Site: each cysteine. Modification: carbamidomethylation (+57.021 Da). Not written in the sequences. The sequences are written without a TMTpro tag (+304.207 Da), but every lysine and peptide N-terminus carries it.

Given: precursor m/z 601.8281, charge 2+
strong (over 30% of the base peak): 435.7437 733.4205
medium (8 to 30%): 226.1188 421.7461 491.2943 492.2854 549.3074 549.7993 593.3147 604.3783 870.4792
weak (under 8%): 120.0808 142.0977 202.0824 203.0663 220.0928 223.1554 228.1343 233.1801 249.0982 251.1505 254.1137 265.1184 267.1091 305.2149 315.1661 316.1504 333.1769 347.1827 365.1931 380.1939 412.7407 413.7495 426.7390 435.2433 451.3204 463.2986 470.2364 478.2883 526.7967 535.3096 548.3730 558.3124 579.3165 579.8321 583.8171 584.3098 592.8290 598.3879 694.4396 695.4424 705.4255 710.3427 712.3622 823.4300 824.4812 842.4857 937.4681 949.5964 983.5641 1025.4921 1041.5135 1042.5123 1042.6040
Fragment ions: [(202.08, "y(2)-H2O+"), (203.07, "y(2)-NH3+"), (220.09, "y(2)+"), (223.16, "int(HL-CO)"), (228.13, "int(LN)"), (249.10, "int(EH-H2O)"), (251.15, "int(HL)"), (267.11, "int(EH)"), (305.21, "whole tag"), (315.17, "y(3)-H2O+"), (316.15, "y(3)-NH3+"), (333.18, "y(3)+"), (365.19, "int(HLN)"), (380.19, "int(LEH)"), (426.74, "b(4)-H2O++"), (435.74, "b(4)++"), (463.30, "a(1)+"), (470.24, "y(4)+"), (491.29, "b(1)+"), (492.29, "b(5)++"), (549.31, "b(6)++"), (592.83, "precursor-H2O++"), (593.31, "precursor-NH3++"), (604.38, "b(2)+"), (705.43, "a(3)+"), (712.36, "y(6)+"), (733.42, "b(3)+"), (842.49, "a(4)+"), (870.48, "b(4)+"), (983.56, "b(5)+")]
Assignment: WLEHLNS
Assignment confidence: 99%
Theoretical neutral mass: 1201.6416 Da
Precursor mass error: +0.0 ppm
Cleavages seen: 6 of 6
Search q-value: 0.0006
Termini: one end was not made by the enzyme

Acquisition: Species: Mus musculus. Experimental condition: extract: streptavidin-enriched biotinylated proteins; fraction: fraction 6. Digestion: trypsin. Frag. method: HCD.